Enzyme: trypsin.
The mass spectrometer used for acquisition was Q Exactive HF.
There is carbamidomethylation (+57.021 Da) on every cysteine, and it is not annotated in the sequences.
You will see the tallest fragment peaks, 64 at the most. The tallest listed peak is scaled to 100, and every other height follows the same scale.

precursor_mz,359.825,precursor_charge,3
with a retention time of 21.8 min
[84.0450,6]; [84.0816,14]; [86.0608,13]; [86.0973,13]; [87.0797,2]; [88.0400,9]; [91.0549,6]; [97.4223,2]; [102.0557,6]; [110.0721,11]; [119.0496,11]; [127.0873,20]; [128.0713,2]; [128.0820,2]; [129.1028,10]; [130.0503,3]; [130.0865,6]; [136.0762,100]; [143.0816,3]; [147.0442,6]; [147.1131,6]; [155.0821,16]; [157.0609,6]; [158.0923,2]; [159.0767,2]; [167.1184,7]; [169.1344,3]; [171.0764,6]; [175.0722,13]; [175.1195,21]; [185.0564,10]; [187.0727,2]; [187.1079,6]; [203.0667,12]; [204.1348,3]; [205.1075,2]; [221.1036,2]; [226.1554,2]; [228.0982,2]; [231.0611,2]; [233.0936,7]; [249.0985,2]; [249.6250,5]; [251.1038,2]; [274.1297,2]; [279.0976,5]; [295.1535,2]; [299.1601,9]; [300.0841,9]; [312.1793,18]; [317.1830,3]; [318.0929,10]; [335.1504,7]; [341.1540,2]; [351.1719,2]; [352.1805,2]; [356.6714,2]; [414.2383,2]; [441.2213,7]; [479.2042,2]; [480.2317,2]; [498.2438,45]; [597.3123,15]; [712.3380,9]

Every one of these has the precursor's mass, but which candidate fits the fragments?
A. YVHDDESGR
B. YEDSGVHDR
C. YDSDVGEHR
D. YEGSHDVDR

Best fit: C

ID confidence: high, 99%
What each peak is: imm. E-18 at 84.0450, imm. D at 88.0400, imm. E at 102.0557, imm. H at 110.0721, imm. Y at 136.0762, y1-17 at 158.0923, internal GE-28 at 159.0767, internal DS-28 at 175.0722, y1 at 175.1195, internal DS-18 at 185.0564, internal GE at 187.0727, internal DS at 203.0667, y4(2+) at 249.6250, a2 at 251.1038, b2 at 279.0976, y2-17 at 295.1535, y5(2+) at 299.1601, internal DSD-18 at 300.0841, y2 at 312.1793, internal DSD at 318.0929, y6(2+) at 356.6714, y3 at 441.2213, y4-18 at 480.2317, y4 at 498.2438, y5 at 597.3123, y6 at 712.3380